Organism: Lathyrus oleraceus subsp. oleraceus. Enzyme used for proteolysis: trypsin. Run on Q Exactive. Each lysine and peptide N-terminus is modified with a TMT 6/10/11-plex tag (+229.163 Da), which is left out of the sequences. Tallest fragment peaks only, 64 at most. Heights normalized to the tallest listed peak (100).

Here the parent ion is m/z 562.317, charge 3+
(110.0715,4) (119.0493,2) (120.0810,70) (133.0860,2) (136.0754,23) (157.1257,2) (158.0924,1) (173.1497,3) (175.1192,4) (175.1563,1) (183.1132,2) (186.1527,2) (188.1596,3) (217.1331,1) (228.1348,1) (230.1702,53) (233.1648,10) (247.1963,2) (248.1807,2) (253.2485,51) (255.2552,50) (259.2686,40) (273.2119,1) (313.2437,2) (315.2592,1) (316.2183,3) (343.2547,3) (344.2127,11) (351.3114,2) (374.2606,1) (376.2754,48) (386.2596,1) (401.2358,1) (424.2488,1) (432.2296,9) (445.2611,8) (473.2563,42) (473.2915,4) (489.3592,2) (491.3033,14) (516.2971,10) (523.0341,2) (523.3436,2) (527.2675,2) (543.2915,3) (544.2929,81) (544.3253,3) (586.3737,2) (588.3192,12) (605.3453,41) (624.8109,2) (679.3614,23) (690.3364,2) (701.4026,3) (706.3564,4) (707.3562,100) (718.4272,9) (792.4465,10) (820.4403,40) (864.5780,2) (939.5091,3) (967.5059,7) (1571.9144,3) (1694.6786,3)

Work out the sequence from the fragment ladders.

A neutral mass of 1683.929 Da follows from the precursor at m/z 562.317 with charge 3+.

From a start of water plus a proton (19.018), the y ions read from the C-terminal end:
y1 376.2754: +357.2576 = K(+229.16)
y2 491.3033: +115.0279 = D
y3 605.3453: +114.0420 = N
y4 718.4272: +113.0819 = L/I
Taking the last y ion from MH+ leaves 966.51 = residues left unassigned

The b ladder begins at 1.007 (a proton) and is read from the N-terminus:
b1 344.2127: +343.2054 = N with the terminal +229.16
b2 473.2563: +129.0436 = E
b3 544.2929: +71.0366 = A
b4 707.3562: +163.0633 = Y
b5 820.4403: +113.0841 = L/I
b6 967.5059: +147.0656 = F

matched_peptide = NEAYLFINDK; calculated_mass = 1683.924 Da. The ladders do not distinguish L from I.

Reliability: 99%
Annotated peaks: 120.0810 -> imm F, 136.0754 -> imm Y, 228.1348 -> internal-IN, 230.1702 -> cleaved tag, 316.2183 -> a1, 344.2127 -> b1, 376.2754 -> y1, 424.2488 -> y5-H2O(2+), 445.2611 -> a2, 473.2563 -> b2, 473.2915 -> y2-H2O, 491.3033 -> y2, 516.2971 -> a3, 527.2675 -> b3-NH3, 544.2929 -> b3, 588.3192 -> y3-NH3, 605.3453 -> y3, 679.3614 -> a4, 690.3364 -> b4-NH3, 701.4026 -> y4-NH3, 707.3562 -> b4, 718.4272 -> y4, 792.4465 -> a5, 820.4403 -> b5, 939.5091 -> a6, 967.5059 -> b6